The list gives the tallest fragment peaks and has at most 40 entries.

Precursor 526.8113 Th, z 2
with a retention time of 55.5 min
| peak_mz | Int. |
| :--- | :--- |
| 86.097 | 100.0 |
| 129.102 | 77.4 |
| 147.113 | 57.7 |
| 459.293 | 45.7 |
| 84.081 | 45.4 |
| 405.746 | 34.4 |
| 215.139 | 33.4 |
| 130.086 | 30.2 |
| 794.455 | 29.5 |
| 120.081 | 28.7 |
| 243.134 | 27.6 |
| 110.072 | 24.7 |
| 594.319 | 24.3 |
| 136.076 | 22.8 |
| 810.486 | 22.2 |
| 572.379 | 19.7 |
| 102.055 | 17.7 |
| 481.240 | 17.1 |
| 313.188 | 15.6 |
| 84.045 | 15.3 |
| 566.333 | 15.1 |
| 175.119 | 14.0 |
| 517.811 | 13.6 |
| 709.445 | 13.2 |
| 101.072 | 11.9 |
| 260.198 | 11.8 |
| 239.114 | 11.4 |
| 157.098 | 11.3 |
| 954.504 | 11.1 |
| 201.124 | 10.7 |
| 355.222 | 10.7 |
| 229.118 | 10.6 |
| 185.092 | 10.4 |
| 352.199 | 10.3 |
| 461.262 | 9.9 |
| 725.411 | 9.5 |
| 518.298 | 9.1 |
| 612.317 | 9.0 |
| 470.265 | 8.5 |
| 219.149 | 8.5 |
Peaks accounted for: 84.045 is immonium E-H2O | 84.081 is immonium K-NH3 | 86.097 is immonium L/I | 102.055 is immonium E | 110.072 is immonium H | 129.102 is y1-H2O+ | 130.086 is y1-NH3+ | 147.113 is y1+ | 157.098 is internal PS-CO | 185.092 is internal PS | 215.139 is a2+ | 239.114 is internal TH | 243.134 is b2+ | 313.188 is internal PSK | 352.199 is internal THL | 355.222 is y6++ | 405.746 is y7++ | 459.293 is y4+ | 461.262 is y8-H2O++ | 470.265 is y8++ | 481.240 is b4+ | 518.298 is prec-NH3++ | 566.333 is a5+ | 572.379 is y5+ | 594.319 is b5+ | 709.445 is y6+ | 810.486 is y7+
Potential peptides: {"LETHLPSKK": "99%"}
Precursor error: +5.2 ppm
Explained intensity: 79%
Measured neutral mass: 1051.608 Da

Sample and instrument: The sample was taken from Homo sapiens. Proteolysis was carried out with trypsin. The mass spectrometer used was Q Exactive HF, with HCD as the fragmentation method.